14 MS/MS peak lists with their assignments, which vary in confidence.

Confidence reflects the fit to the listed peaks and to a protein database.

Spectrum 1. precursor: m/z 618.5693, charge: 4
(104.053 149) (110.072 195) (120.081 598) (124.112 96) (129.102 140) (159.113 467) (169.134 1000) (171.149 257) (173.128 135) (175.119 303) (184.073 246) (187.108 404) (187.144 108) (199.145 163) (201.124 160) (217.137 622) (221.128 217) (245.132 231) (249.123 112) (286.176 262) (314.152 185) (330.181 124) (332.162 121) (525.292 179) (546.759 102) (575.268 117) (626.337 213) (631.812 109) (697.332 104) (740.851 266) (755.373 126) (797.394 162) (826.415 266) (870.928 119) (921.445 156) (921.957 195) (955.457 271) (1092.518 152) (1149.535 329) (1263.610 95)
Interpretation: LMSVVVTFLSMLGHEAETGGVHR at M+1 (high)
What each peak is:
m/z 175.119: y1+
m/z 525.292: y5+
m/z 626.337: y6+
m/z 755.373: y7+
m/z 826.415: y8+
m/z 955.457: y9+
m/z 1092.518: y10+
m/z 546.759: y10++
m/z 1149.535: y11+
m/z 575.268: y11++
m/z 631.812: y12++
m/z 697.332: y13++
m/z 740.851: y14++
m/z 797.394: y15++
m/z 870.928: y16++
m/z 921.445: y17++
m/z 245.132: b2+
m/z 332.162: b3+
m/z 314.152: b3-H2O+
m/z 217.137: a2+
m/z 159.113: SV-CO internal
m/z 171.149: VV-CO internal
m/z 173.128: VT-CO internal
m/z 187.108: SV internal
m/z 199.145: VV internal
m/z 201.124: VT internal
m/z 221.128: TF-CO internal
m/z 249.123: TF internal
m/z 286.176: SVV internal
m/z 104.053: M immonium
m/z 110.072: H immonium
m/z 120.081: F immonium

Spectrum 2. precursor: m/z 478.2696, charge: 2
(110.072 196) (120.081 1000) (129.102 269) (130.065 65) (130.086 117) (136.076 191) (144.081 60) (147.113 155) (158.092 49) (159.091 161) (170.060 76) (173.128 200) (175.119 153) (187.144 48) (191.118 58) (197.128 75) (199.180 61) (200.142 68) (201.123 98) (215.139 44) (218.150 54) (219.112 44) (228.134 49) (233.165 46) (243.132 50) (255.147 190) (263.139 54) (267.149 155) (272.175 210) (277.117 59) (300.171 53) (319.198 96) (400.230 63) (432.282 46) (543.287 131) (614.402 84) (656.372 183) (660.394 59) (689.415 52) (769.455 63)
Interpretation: FFEVLTAK at M+1 (high)
What each peak is:
m/z 147.113: y1+
m/z 218.150: y2+
m/z 319.198: y3+
m/z 432.282: y4+
m/z 660.394: y6+
m/z 129.102: y1-H2O+
m/z 130.086: y1-NH3+
m/z 201.123: y2-NH3+
m/z 267.149: a2+
m/z 120.081: F immonium

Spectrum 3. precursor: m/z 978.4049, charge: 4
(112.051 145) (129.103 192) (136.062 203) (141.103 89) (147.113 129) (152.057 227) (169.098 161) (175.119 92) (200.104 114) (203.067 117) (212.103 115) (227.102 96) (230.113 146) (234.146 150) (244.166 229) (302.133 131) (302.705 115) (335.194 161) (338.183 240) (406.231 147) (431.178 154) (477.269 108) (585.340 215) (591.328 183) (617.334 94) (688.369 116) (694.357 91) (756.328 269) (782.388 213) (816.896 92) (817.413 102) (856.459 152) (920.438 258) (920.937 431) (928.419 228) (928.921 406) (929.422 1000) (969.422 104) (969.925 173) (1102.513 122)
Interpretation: SDVEMADASAAQT[+79.9663]PAPESAAQTQQTDDASPAAS[+79.9663]AAATSK at M+2 (very low); SDVEMADASAAQTPAPESAAQTQQTDDAS[+79.9663]PAAS[+79.9663]AAATSK at M+2 (very low); SDVEMADAS[+79.9663]AAQTPAPESAAQTQQTDDASPAAS[+79.9663]AAATSK at M+2 (very low); SDVEMADASAAQT[+79.9663]PAPESAAQTQQ[+0.9840]TDDASPAAS[+79.9663]AAATSK at M+1 (very low)
What each peak is (first sequence):
m/z 147.113: y1+
m/z 234.146: y2+
m/z 335.194: y3+
m/z 406.231: y4+
m/z 477.269: y5+
m/z 203.067: b2+
m/z 302.133: b3+
m/z 431.178: b4+
m/z 129.103: y1-H2O+
m/z 688.369: y8-H3PO4+
m/z 856.459: y10-H3PO4+

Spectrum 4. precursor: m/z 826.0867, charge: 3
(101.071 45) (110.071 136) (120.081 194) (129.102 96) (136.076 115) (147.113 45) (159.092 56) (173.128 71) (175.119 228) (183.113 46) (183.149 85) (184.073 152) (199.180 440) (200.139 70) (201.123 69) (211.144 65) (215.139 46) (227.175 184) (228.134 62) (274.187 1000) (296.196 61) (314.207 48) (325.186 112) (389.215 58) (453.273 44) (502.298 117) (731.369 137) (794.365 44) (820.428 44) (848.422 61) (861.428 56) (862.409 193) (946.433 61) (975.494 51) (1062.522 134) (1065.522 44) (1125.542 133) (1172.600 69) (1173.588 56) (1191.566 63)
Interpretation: unidentified

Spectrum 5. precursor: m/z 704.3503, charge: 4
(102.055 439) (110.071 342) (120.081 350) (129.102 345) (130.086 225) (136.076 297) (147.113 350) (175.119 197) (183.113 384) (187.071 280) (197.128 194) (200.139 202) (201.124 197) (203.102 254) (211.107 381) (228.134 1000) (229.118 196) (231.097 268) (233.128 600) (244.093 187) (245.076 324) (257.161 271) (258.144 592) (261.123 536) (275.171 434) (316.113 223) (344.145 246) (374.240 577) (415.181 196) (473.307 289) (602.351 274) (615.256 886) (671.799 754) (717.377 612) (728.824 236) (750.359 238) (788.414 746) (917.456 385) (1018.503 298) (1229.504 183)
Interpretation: INPYMSNPC[+57.0215]HIELILTEADEVVQK at M+1 (fairly high)
What each peak is:
m/z 147.113: y1+
m/z 275.171: y2+
m/z 374.240: y3+
m/z 473.307: y4+
m/z 602.351: y5+
m/z 717.377: y6+
m/z 788.414: y7+
m/z 917.456: y8+
m/z 1018.503: y9+
m/z 228.134: b2+
m/z 728.824: b12++
m/z 129.102: y1-H2O+
m/z 130.086: y1-NH3+
m/z 257.161: y2-H2O+
m/z 258.144: y2-NH3+
m/z 211.107: b2-NH3+
m/z 200.139: a2+
m/z 187.071: AD internal
m/z 201.124: EV-CO internal
m/z 203.102: TE-CO internal
m/z 229.118: EV internal
m/z 231.097: TE internal
m/z 233.128: PY-CO internal
m/z 245.076: DE internal
m/z 261.123: PY internal
m/z 316.113: EAD internal
m/z 344.145: DEV internal
m/z 415.181: ADEV internal
m/z 750.359: PC[+57.0215]HIEL internal
m/z 102.055: E immonium
m/z 110.071: H immonium
m/z 136.076: Y immonium

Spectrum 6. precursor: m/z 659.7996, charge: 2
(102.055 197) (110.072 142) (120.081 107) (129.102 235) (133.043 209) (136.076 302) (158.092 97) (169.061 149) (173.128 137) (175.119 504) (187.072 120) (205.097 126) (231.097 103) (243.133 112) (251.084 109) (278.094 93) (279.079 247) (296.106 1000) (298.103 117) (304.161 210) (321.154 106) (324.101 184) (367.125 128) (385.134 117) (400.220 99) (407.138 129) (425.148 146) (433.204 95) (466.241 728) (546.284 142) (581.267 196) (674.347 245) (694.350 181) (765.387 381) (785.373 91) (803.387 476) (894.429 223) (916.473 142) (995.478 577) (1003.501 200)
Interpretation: TGHAQANGDQYR at M+1 (very low)
What each peak is:
m/z 175.119: y1+
m/z 466.241: y3+
m/z 581.267: y4+
m/z 158.092: y1-NH3+
m/z 321.154: y2-NH3+
m/z 110.072: H immonium
m/z 136.076: Y immonium

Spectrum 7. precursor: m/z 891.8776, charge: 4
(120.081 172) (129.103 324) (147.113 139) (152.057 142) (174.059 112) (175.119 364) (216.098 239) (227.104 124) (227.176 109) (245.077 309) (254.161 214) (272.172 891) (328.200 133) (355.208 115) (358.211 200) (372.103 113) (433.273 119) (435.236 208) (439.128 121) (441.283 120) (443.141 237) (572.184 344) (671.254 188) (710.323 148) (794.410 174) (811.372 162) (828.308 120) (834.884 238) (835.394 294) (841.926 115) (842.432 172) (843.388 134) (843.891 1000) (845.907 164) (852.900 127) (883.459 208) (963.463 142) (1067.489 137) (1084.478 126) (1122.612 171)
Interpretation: unidentified

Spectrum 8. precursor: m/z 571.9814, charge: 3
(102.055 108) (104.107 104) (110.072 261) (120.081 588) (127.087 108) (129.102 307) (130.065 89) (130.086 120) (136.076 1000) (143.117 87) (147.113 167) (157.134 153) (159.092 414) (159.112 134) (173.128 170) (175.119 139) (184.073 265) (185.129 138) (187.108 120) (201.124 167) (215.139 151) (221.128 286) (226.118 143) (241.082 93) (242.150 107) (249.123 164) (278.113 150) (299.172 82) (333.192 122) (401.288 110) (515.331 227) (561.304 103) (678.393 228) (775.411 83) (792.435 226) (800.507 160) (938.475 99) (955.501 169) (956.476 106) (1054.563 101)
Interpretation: TFIQAVVYNYNVLR[+14.0157] (very low)
What each peak is:
m/z 401.288: y3+
m/z 515.331: y4+
m/z 678.393: y5+
m/z 792.435: y6+
m/z 955.501: y7+
m/z 1054.563: y8+
m/z 249.123: b2+
m/z 561.304: b5+
m/z 775.411: y6-NH3+
m/z 938.475: y7-NH3+
m/z 221.128: a2+
m/z 242.150: IQ internal
m/z 278.113: YN internal
m/z 299.172: QAV internal
m/z 120.081: F immonium
m/z 136.076: Y immonium

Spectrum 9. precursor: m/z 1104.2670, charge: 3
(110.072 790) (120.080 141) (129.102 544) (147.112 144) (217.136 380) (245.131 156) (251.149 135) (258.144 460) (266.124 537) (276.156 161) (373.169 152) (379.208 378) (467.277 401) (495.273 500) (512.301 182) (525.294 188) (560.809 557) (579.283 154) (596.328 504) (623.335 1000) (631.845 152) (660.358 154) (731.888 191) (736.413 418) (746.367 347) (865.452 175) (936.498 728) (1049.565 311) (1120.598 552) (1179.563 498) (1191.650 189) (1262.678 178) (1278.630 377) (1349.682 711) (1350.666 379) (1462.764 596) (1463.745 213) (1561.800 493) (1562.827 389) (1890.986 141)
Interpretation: MILHQIEALAAAGVTDIVLAVNYRPEIMEK at M+2 (high)
What each peak is:
m/z 147.112: y1+
m/z 276.156: y2+
m/z 746.367: y6+
m/z 1179.563: y9+
m/z 1278.630: y10+
m/z 1349.682: y11+
m/z 1462.764: y12+
m/z 731.888: y12++
m/z 1890.986: y16+
m/z 245.131: b2+
m/z 495.273: b4+
m/z 623.335: b5+
m/z 736.413: b6+
m/z 865.452: b7+
m/z 936.498: b8+
m/z 1049.565: b9+
m/z 525.294: b9++
m/z 1120.598: b10+
m/z 560.809: b10++
m/z 1191.650: b11+
m/z 596.328: b11++
m/z 1262.678: b12+
m/z 631.845: b12++
m/z 660.358: b13++
m/z 129.102: y1-H2O+
m/z 258.144: y2-H2O+
m/z 217.136: a2+
m/z 467.277: a4+
m/z 251.149: LH internal
m/z 266.124: HQ internal
m/z 373.169: GVTD internal
m/z 379.208: LHQ internal
m/z 110.072: H immonium

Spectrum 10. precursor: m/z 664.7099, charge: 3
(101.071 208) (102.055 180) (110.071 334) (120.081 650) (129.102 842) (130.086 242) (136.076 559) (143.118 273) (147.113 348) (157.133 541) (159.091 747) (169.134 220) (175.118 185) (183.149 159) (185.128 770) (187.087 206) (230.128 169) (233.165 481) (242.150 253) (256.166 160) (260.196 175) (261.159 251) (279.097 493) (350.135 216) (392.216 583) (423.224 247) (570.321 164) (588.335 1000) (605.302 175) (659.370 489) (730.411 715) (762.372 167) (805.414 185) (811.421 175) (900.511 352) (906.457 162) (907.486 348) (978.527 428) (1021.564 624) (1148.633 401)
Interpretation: KPPIDINEALGIAAPVSGTK at M+1 (fairly high)
What each peak is:
m/z 147.113: y1+
m/z 392.216: y4+
m/z 588.335: y6+
m/z 659.370: y7+
m/z 730.411: y8+
m/z 900.511: y10+
m/z 907.486: b8+
m/z 978.527: b9+
m/z 1148.633: b11+
m/z 129.102: y1-H2O+
m/z 130.086: y1-NH3+
m/z 570.321: y6-H2O+
m/z 242.150: ALG internal
m/z 256.166: IAA internal
m/z 423.224: PPID internal
m/z 102.055: E immonium

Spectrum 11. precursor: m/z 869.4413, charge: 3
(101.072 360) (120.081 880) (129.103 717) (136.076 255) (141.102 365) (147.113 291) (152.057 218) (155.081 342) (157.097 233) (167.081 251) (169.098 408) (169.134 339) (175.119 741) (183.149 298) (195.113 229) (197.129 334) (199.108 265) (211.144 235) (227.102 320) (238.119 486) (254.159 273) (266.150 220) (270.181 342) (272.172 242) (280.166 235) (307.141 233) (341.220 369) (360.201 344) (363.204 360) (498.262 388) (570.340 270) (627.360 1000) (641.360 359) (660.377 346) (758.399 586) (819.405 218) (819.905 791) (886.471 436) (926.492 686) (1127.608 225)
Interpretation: LPSPPPAPEIQIGP[+15.9949]TS[+79.9663]PAMGPIANR at M+2 (medium); LPSPPPAPEIQIGPTS[+79.9663]PAM[+15.9949]GPIANR at M+2 (very low)
Localization is not certain.
What each peak is (first sequence):
m/z 175.119: y1+
m/z 360.201: y3+
m/z 570.340: y5+
m/z 627.360: y6+
m/z 758.399: y7+
m/z 926.492: y9+
m/z 211.144: b2+
m/z 660.377: b7+
m/z 886.471: b9+
m/z 1127.608: b11+
m/z 498.262: y10-H3PO4++
m/z 280.166: b3-H2O+
m/z 183.149: a2+
m/z 270.181: a3+
m/z 266.150: PPA internal
m/z 363.204: PPPA internal
m/z 101.072: Q immonium

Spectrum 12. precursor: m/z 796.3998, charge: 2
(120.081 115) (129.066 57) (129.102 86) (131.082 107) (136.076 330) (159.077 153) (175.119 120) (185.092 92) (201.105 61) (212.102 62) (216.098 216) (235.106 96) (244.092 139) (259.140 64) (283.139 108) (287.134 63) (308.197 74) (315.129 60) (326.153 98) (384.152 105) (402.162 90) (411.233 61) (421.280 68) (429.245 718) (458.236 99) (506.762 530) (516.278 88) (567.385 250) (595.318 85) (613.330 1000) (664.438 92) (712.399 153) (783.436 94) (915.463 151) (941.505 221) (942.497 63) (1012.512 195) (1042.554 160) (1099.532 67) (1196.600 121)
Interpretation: SAGADFTGTAVPSPGGAK at M+1 (high)
What each peak is:
m/z 429.245: y5+
m/z 516.278: y6+
m/z 613.330: y7+
m/z 712.399: y8+
m/z 783.436: y9+
m/z 941.505: y11+
m/z 1042.554: y12+
m/z 595.318: y13++
m/z 159.077: b2+
m/z 216.098: b3+
m/z 287.134: b4+
m/z 402.162: b5+
m/z 129.102: y1-H2O+
m/z 384.152: b5-H2O+
m/z 131.082: a2+
m/z 259.140: a4+
m/z 129.066: AG internal
m/z 185.092: PS internal
m/z 212.102: PGG internal
m/z 244.092: GAD internal
m/z 283.139: PGGA internal
m/z 315.129: AGAD internal
m/z 120.081: F immonium

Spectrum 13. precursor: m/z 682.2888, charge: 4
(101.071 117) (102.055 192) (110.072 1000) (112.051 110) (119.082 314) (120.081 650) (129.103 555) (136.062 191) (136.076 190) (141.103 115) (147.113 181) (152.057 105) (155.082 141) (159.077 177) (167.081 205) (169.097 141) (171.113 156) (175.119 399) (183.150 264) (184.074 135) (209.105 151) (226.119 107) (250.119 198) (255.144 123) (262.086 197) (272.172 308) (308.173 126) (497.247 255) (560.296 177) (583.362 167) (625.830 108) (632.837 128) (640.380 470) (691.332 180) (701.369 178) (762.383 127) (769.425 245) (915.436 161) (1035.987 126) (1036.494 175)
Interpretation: TC[+57.0215]ES[+79.9663]PPGSPASDRDPTDLAMTHFR at M+1 (fairly high)
What each peak is:
m/z 175.119: y1+
m/z 560.296: y4+
m/z 691.332: y5+
m/z 915.436: y16++
m/z 1035.987: y19++
m/z 262.086: b2+
m/z 102.055: E immonium
m/z 110.072: H immonium
m/z 120.081: F immonium
m/z 1036.494: y19++ 13C

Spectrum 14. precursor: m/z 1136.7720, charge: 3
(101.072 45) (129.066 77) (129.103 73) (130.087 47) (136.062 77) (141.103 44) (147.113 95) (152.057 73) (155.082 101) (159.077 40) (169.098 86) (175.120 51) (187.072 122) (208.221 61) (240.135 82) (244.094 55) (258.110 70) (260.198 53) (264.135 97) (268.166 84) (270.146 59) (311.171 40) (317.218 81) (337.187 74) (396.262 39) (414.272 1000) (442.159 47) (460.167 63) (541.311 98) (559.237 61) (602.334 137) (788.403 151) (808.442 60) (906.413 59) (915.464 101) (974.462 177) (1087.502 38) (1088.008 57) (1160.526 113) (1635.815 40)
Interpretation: GAESDVGNGEASGDGEEGGSS[+79.9663]DGEGEGEGEGM[+15.9949]PGLK at M+2 (very low); GAESDVGNGEASGDGEEGGS[+79.9663]SDGEGEGEGEGM[+15.9949]PGLK at M+2 (very low); GAESDVGNGEAS[+79.9663]GDGEEGGSSDGEGEGEGEGM[+15.9949]PGLK at M+2 (very low); GAESDVGN[+0.9840]GEAS[+79.9663]GDGEEGGSSDGEGEGEGEGM[+15.9949]PGLK at M+1 (very low)
What each peak is (first sequence):
m/z 147.113: y1+
m/z 260.198: y2+
m/z 317.218: y3+
m/z 414.272: y4+
m/z 129.066: b2+
m/z 258.110: b3+
m/z 460.167: b5+
m/z 559.237: b6+
m/z 129.103: y1-H2O+
m/z 130.087: y1-NH3+
m/z 396.262: y4-H2O+
m/z 442.159: b5-H2O+
m/z 101.072: a2+
m/z 155.082: PG internal
m/z 159.077: AS internal
m/z 187.072: GE internal
m/z 244.094: EGG internal
m/z 268.166: PGL internal

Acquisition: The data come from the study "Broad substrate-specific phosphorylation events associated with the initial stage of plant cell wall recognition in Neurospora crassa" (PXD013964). The biological material was derived from Neurospora crassa. Proteins were proteolysed with trypsin. Spectra were acquired on Q Exactive.